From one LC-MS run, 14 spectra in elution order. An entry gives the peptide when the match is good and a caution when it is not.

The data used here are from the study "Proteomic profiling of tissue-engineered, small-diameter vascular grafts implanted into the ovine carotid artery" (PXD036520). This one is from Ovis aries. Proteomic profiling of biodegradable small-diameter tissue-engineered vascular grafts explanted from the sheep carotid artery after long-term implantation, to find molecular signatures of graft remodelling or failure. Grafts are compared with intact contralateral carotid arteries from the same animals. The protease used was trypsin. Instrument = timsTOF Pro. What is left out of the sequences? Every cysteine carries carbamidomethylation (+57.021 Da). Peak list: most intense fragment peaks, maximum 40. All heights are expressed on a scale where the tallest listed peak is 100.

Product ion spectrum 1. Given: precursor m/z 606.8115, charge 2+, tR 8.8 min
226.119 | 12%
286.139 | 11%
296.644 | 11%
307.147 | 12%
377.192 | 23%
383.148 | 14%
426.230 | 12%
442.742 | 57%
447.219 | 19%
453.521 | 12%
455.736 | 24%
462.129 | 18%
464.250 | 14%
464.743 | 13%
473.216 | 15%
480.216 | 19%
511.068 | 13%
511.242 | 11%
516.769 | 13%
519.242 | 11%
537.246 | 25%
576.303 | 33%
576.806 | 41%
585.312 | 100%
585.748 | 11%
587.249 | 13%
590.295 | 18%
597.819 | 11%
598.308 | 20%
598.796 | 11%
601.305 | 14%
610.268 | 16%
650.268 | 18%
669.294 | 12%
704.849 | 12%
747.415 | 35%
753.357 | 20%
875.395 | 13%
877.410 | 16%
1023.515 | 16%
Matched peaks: -
Putative peptide: not identified

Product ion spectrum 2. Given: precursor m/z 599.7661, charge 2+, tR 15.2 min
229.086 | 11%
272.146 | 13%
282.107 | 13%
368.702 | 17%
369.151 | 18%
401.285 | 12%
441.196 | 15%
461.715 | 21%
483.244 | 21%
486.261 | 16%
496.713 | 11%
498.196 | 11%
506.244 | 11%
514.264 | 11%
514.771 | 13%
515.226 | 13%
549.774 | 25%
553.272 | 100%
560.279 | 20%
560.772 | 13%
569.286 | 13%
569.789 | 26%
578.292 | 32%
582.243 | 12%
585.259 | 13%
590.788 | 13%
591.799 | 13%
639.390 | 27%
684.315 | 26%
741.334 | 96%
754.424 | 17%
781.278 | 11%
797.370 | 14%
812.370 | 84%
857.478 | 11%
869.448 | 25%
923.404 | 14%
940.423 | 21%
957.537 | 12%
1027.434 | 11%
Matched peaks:
m/z 812.370: y(6)
m/z 684.315: y(5)
m/z 940.423: y(7)
m/z 461.715: y(7)-H2O 2+
m/z 369.151: b(3)-H2O
m/z 923.404: y(7)-NH3
m/z 515.226: b(4)
m/z 498.196: b(4)-NH3
Putative peptide: (+43.01)-NTQQQMSYR - 35%

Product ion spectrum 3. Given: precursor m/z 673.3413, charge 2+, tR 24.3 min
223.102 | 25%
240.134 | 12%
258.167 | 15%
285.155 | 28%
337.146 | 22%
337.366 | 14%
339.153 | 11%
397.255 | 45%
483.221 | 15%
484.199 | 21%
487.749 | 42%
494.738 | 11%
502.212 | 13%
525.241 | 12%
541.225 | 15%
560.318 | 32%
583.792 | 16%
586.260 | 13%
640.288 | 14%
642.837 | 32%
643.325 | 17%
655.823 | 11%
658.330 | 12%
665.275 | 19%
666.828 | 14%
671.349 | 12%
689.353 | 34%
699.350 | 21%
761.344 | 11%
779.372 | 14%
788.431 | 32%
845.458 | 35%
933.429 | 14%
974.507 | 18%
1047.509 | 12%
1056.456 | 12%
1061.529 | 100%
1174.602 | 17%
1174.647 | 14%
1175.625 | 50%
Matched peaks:
m/z 1061.529: y(9)
m/z 397.255: y(3)
m/z 487.749: y(8) 2+
m/z 845.458: y(7)
m/z 689.353: y(5)
m/z 560.318: y(4)
m/z 788.431: y(6)
m/z 285.155: b(2)
m/z 484.199: b(4)-NH3
m/z 974.507: y(8)
m/z 1174.602: y(10)
m/z 483.221: b(4)-H2O
m/z 541.225: b(5)-NH3
m/z 640.288: b(6)-NH3
m/z 671.349: y(5)-H2O
Putative peptide: (+43.01)-QISEGVEYIHK - 85%

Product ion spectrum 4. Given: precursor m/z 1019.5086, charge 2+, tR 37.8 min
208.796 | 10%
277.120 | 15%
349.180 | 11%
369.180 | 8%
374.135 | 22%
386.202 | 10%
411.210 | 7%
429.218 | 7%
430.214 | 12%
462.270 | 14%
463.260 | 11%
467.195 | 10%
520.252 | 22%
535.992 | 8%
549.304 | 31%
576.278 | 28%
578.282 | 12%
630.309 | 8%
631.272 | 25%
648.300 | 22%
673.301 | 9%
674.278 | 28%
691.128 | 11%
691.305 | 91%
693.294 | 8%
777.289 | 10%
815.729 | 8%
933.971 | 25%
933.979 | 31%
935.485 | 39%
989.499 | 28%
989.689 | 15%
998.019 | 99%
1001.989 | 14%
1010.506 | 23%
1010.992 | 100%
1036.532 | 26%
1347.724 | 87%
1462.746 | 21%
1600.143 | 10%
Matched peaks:
m/z 1010.992: prec-NH3 2+
m/z 691.305: b(5)
m/z 1347.724: y(13)
m/z 935.485: y(9)
m/z 933.979: y(17) 2+
m/z 549.304: y(5)
m/z 576.278: b(4)
m/z 674.278: b(5)-NH3
m/z 1036.532: y(10)
m/z 1010.506: prec-H2O 2+
m/z 1462.746: y(14)
m/z 277.120: internal-EF
m/z 462.270: y(4)
m/z 349.180: y(3)
m/z 673.301: b(5)-H2O
m/z 429.218: b(3)
Putative peptide: (+43.01)-QKEFDPTITDASLSLSSR - 35%

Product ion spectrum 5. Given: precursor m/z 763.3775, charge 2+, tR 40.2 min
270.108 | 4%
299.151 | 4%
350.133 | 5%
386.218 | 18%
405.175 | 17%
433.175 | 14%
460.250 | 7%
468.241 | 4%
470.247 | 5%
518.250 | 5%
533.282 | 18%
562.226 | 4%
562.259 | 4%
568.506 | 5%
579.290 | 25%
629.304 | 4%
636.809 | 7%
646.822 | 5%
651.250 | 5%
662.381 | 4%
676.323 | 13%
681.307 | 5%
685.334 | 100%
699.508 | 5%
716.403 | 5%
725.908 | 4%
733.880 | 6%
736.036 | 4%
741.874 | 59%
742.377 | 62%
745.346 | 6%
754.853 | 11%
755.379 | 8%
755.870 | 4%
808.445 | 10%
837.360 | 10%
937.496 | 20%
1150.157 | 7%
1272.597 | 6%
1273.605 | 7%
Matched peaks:
m/z 685.334: y(11) 2+
m/z 579.290: y(9) 2+
m/z 937.496: y(7)
m/z 386.218: y(3)
m/z 533.282: y(4)
m/z 433.175: internal-PDGY
m/z 676.323: b(11) 2+
m/z 754.853: prec-NH3 2+
m/z 808.445: y(6)
m/z 636.809: y(10) 2+
m/z 460.250: y(7)-H2O 2+
m/z 1273.605: y(10) 13C
m/z 1272.597: y(10)
m/z 562.259: b(9)-NH3 2+
m/z 270.108: internal-PDG
Putative peptide: (+43.01)-LPDGYEFKFPNR - 85%

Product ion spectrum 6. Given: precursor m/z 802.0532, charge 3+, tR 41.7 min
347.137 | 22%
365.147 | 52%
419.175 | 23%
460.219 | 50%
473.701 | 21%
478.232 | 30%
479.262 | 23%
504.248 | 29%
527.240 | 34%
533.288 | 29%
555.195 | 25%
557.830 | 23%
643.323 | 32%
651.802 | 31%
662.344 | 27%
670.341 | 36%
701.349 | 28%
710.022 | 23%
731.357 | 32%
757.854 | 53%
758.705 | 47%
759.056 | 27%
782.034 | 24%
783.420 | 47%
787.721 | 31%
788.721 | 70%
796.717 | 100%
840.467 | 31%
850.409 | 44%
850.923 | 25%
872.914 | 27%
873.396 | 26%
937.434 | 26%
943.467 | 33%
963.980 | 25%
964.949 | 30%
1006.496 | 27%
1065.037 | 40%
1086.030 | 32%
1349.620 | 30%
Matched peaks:
m/z 757.854: y(12) 2+
m/z 365.147: b(3)
m/z 460.219: b(4)-H2O
m/z 783.420: y(6)
m/z 850.409: y(14) 2+
m/z 670.341: y(5)
m/z 943.467: y(7)
m/z 731.357: b(13) 2+
m/z 478.232: b(4)
m/z 533.288: y(4)
m/z 963.980: y(16) 2+
m/z 347.137: b(3)-H2O
Putative peptide: (+43.01)-SFSLNLGKDDNNLCLHFNPR - 40%

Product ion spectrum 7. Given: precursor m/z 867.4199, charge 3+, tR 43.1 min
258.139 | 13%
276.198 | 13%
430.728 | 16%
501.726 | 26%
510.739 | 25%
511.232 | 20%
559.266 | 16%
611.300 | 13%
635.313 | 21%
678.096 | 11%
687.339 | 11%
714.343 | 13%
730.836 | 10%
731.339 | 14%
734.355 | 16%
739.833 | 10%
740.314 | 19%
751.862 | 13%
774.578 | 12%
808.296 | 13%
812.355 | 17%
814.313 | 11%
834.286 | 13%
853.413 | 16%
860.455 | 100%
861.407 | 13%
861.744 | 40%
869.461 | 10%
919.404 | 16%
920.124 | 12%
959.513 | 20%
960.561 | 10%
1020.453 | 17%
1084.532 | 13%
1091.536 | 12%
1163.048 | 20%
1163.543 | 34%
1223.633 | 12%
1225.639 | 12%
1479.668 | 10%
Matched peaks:
m/z 860.455: y(7)
m/z 861.744: prec-NH3 3+
m/z 1163.543: b(19) 2+ 13C
m/z 501.726: b(8)-H2O 2+
m/z 510.739: b(8) 2+
m/z 635.313: y(5)
m/z 1163.048: b(19) 2+
m/z 959.513: y(8)
m/z 812.355: b(13)-H2O 2+
m/z 1020.453: b(8)
m/z 430.728: y(7) 2+
m/z 919.404: b(7)
m/z 734.355: y(12) 2+
m/z 731.339: b(12)-H2O 2+ 13C
m/z 861.407: prec-H2O 3+
m/z 714.343: internal-PKPFDE
m/z 1223.633: y(10)
m/z 739.833: b(12) 2+
m/z 730.836: b(12)-H2O 2+
Putative peptide: (+43.01)-RPCFSDLTLDETYVPKPFDEK - 35%

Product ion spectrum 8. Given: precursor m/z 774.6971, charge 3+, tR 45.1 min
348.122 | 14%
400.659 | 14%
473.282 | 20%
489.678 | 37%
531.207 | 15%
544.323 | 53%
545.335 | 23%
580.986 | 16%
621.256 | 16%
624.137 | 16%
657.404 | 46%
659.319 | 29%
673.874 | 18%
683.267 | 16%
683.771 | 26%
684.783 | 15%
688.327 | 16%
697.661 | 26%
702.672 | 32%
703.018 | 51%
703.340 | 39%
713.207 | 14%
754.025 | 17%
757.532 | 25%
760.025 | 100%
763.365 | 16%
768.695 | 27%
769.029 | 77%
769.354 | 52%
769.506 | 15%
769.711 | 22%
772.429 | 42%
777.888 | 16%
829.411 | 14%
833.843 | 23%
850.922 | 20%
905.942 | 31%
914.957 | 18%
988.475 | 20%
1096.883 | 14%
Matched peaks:
m/z 544.323: y(5)
m/z 657.404: y(6)
m/z 772.429: y(7)
m/z 702.672: y(18) 3+
m/z 905.942: y(16)-NH3 2+
m/z 768.695: prec-H2O 3+
m/z 473.282: y(4)
m/z 673.874: y(12) 2+
m/z 348.122: b(3)
Putative peptide: TDMFQTVDLFEGKDLAAVQR + a calcium ion in place of two protons (+37.947 Da) (site open) - 40%

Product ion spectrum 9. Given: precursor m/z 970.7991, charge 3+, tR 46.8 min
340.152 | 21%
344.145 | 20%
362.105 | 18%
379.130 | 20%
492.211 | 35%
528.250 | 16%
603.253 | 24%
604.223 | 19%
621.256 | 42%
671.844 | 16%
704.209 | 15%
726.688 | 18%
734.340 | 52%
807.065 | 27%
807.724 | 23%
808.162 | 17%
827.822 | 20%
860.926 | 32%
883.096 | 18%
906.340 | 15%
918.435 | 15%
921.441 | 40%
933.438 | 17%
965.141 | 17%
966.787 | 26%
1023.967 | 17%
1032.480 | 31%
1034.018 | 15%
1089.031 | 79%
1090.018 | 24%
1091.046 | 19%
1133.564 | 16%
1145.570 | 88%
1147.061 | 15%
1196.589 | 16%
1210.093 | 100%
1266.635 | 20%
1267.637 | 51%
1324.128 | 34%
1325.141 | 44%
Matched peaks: -
Putative peptide: no reliable match

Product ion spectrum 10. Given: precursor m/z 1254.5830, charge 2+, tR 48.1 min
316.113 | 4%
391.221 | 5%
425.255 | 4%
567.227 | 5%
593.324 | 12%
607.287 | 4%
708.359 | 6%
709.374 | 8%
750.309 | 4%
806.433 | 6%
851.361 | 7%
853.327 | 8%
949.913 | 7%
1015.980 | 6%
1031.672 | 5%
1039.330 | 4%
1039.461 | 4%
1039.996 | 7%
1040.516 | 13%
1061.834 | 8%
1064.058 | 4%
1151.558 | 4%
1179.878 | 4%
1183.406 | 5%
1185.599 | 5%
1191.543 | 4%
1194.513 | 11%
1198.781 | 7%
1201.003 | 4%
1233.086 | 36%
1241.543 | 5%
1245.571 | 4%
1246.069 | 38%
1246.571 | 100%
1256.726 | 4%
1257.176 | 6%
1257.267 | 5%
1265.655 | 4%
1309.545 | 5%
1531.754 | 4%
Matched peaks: -
Putative peptide: none found

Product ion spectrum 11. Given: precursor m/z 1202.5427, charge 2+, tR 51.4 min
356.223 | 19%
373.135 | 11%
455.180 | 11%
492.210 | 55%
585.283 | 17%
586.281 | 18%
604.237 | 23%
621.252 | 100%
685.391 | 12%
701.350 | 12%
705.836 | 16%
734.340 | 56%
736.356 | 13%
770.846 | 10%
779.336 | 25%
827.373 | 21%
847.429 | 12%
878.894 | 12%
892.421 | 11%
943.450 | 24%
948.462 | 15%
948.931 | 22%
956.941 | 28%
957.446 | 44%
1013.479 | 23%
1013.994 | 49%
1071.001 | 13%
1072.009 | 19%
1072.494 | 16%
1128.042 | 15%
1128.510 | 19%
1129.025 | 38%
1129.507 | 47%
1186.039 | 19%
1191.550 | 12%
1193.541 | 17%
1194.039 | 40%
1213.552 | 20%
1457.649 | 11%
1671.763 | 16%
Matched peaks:
m/z 621.252: y(5)
m/z 734.340: y(6)
m/z 492.210: y(4)
m/z 1129.507: y(19)-NH3 2+
m/z 957.446: b(16) 2+ 13C
m/z 1194.039: prec-NH3 2+
m/z 1129.025: y(19)-H2O 2+
m/z 956.941: b(16) 2+
m/z 779.336: b(13) 2+
m/z 604.237: y(5)-NH3
m/z 1013.479: b(17) 2+
m/z 827.373: b(14)-NH3 2+
m/z 1213.552: b(10)
m/z 1193.541: prec-H2O 2+
m/z 948.462: y(8)
m/z 1071.001: b(18) 2+
m/z 1191.550: y(10)
m/z 847.429: y(7)
m/z 373.135: b(3)
m/z 892.421: b(15) 2+
Putative peptide: EENLSMHQMLDQTLLELN(+0.98)NM - 60%; EENLSMHQMLDQTLLELNN(+0.98)M - 15%

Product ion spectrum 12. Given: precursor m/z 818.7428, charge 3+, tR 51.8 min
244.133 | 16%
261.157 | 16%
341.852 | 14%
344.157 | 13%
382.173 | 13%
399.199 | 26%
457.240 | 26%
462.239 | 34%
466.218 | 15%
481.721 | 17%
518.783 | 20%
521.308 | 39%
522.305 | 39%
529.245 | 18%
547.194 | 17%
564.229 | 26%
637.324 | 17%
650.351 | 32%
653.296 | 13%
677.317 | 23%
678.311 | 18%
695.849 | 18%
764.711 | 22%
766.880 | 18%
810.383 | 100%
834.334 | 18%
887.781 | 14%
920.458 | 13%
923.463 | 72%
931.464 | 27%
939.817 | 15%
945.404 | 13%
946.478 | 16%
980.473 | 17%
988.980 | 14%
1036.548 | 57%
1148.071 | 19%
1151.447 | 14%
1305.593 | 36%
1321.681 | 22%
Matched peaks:
m/z 810.383: y(6)
m/z 923.463: y(7)
m/z 1036.548: y(8)
m/z 521.308: y(4)
m/z 1305.593: b(12)
m/z 462.239: y(7) 2+
m/z 650.351: y(5)
m/z 399.199: b(4)
m/z 457.240: internal-DGLK(+43.01)
m/z 677.317: b(6)
m/z 1321.681: y(11)
m/z 518.783: y(8) 2+
m/z 529.245: b(5)-NH3
m/z 244.133: y(2)-NH3
m/z 261.157: y(2)
m/z 946.478: y(16)-NH3 2+
m/z 945.404: b(9)-NH3
m/z 382.173: b(4)-NH3
m/z 653.296: b(12) 2+
m/z 344.157: internal-K(+43.01)DG
Putative peptide: IGNNFMDGLK(+43.01)DGIILCEFINK - 85%

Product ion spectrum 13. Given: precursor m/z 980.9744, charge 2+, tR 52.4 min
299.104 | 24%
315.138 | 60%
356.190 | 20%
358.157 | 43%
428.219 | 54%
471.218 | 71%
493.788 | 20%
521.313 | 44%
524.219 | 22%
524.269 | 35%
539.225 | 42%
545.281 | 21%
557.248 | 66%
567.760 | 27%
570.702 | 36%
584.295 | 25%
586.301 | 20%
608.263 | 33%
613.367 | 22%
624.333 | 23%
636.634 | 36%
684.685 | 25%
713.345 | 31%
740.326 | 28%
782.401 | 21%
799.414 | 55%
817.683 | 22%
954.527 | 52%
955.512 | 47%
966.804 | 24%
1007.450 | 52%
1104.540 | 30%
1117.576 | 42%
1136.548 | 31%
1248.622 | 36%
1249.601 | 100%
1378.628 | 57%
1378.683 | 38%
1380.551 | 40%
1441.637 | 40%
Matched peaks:
m/z 471.218: b(4)
m/z 1007.450: b(8)
m/z 521.313: y(4)
m/z 539.225: internal-NYFN
m/z 1117.576: y(9)
m/z 1248.622: y(10)
m/z 713.345: b(6)
m/z 584.295: b(5)
m/z 356.190: b(3)
Putative peptide: (+43.01)-IAQDLEMYGVNYFNIK - 40%

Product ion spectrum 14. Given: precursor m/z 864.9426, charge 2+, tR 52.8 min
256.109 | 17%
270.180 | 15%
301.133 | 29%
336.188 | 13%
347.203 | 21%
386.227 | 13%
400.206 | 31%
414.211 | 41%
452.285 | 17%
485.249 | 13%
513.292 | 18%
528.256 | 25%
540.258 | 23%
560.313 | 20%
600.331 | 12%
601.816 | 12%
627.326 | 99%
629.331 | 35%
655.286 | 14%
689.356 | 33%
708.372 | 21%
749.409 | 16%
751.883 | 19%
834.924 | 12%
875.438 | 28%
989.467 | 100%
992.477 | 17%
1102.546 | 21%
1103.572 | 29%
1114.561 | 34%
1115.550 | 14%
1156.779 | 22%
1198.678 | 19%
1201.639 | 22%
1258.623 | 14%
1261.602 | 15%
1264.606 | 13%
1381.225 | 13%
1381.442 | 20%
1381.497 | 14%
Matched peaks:
m/z 989.467: y(8)
m/z 627.326: b(5)
m/z 414.211: b(3)
m/z 689.356: y(6)
m/z 875.438: y(7)
m/z 528.256: b(4)
m/z 1201.639: y(10)
m/z 347.203: y(3)
m/z 1102.546: y(9)
m/z 560.313: y(5)
Putative peptide: (+43.01)-AIWNVINWENVTAR - 90%